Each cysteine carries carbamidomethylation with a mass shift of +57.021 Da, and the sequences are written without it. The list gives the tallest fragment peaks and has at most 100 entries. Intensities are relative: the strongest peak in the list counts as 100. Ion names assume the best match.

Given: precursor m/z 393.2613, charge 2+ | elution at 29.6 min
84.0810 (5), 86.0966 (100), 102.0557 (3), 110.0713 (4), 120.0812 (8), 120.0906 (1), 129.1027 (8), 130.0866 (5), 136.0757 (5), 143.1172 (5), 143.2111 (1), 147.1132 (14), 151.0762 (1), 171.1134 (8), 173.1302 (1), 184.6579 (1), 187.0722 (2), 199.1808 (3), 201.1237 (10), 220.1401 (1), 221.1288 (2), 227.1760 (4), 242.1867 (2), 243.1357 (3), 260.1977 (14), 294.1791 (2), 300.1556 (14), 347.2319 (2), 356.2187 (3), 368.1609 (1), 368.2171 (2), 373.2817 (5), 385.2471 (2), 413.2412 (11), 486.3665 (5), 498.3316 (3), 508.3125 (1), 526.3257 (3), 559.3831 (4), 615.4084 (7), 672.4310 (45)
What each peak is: 84.0810 K-NH3 immonium, 86.0966 L/I immonium, 102.0557 E immonium, 129.1027 y1-H2O, 130.0866 y1-NH3, 143.1172 a2, 147.1132 y1, 171.1134 b2, 187.0722 internal GE, 199.1808 internal LL-CO, 227.1760 internal LL, 242.1867 y2-H2O, 243.1357 internal EL, 260.1977 y2, 300.1556 b3, 356.2187 internal ELL, 373.2817 y3, 385.2471 a4, 413.2412 b4, 486.3665 y4, 498.3316 a5, 508.3125 b5-H2O, 526.3257 b5, 615.4084 y5, 672.4310 y6
Proposed sequence: LGELLLK (90%); or IGELILK (5%)
Formula: C37H68N8O10
Mass error: +2.8 ppm
Intensity explained: 85%
Cleavages seen: 6 of 6
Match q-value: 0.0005
Precursor neutral mass: 784.508 Da
Stretches of unproven order: none

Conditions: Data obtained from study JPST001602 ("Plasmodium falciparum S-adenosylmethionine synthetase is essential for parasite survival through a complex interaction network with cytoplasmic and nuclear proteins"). Experimental condition: organism: Plasmodium falciparum; strain: NF54; extract: streptavidin pull-down of biotinylated proteins; method: nanoLC-MS/MS Orbitrap Exploris 480 DDA positive mode. Proteins were cut into peptides with trypsin. Fragmentation method: HCD.